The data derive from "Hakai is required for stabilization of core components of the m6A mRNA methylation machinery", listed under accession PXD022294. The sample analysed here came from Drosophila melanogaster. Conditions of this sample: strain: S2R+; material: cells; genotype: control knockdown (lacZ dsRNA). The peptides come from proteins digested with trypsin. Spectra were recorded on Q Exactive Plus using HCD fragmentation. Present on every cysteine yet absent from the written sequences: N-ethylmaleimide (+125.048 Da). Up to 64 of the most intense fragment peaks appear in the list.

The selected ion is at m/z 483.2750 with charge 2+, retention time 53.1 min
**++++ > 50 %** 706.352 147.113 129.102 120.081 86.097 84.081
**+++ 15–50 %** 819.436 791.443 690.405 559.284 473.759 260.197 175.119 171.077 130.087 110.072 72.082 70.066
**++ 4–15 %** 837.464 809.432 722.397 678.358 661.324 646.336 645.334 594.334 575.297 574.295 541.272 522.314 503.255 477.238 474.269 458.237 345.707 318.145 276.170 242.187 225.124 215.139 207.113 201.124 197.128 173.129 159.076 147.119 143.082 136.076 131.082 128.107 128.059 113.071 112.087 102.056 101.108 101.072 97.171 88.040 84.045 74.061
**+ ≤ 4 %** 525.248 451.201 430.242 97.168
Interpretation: RTAETFLK 99%
Modified residues: none
Molecular formula: C43H72N12O13
Precursor error: +1.3 ppm
Backbone bonds with an ion: 4 of 7
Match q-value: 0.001
Order taken from the database: R1-E4
Ions assigned:
T immonium	74.06
E-H2O immonium	84.05
K-NH3 immonium	84.08
L/I immonium	86.10
K immonium	101.11
E immonium	102.06
R-NH3 immonium	112.09
F immonium	120.08
y1-H2O	129.10
y1-NH3	130.09
y1	147.11
y2-H2O	242.19
y2	260.20
a4	430.24
b4	458.24
p-H2O 2+	474.27
b5-H2O	541.27
b5	559.28
a6	678.36
b6	706.35
a7	791.44
b7	819.44